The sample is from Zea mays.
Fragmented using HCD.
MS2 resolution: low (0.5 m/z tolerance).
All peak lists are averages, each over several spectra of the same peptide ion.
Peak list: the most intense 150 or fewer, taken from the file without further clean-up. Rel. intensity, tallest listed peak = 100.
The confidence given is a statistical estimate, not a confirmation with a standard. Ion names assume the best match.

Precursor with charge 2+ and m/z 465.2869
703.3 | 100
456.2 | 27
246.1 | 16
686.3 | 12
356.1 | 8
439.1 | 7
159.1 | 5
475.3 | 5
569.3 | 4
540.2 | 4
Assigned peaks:
* 703.3 = y_6
* 686.3 = y_6-NH3
* 439.1 = b_4-NH3
* 569.3 = b_5
Hits:
1. LLNDLLTK	90%
Theoretical neutral mass: 928.5593 Da
Matched intensity: 66%
Backbone bonds with an ion: 2 of 7